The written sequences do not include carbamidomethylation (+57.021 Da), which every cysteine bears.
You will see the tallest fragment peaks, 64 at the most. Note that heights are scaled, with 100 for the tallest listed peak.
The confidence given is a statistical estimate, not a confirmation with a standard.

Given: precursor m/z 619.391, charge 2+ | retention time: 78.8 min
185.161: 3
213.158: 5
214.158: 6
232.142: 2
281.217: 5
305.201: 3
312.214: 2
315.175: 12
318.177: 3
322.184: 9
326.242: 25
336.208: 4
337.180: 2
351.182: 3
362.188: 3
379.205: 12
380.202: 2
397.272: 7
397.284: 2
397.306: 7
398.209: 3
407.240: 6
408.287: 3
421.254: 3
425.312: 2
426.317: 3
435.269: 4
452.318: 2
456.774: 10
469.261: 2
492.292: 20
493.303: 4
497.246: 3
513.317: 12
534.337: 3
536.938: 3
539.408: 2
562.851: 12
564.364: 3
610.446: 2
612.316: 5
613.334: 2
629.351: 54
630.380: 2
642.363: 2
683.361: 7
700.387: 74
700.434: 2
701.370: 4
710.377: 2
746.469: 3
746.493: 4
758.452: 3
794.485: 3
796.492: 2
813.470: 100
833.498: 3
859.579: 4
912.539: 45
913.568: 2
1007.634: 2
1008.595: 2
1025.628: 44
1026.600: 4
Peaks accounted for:
| m/z | ion |
|---|---|
| 813.470 | y7 |
| 700.387 | y6 |
| 629.351 | y5 |
| 912.539 | y8 |
| 1025.628 | y9 |
| 326.242 | b3 |
| 492.292 | y4 |
| 562.851 | y10++ |
| 315.175 | y5++ |
| 379.205 | y3 |
| 513.317 | y9++ |
| 456.774 | y8++ |
| 683.361 | y6-NH3 |
| 407.240 | y7++ |
| 213.158 | b2 |
| 612.316 | y5-NH3 |
| 746.493 | b7 |
| 859.579 | b8 |
| 435.269 | int LAHL |
| 421.254 | int VLAH |
| 1008.595 | y9-NH3 |
| 425.312 | b4 |
| 232.142 | y2 |
Sequences that fit: {"LVLVLAHLFGR": "99%"}
Mods: none | Calculated mass: 1236.7707 Da | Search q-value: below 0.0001

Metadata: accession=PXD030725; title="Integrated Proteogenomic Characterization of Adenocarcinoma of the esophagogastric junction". Organism: Homo sapiens. Recorded for this sample: material: esophagogastric junction tissue. Digestion of the proteins employed trypsin. Mass spectrometer: autoflex.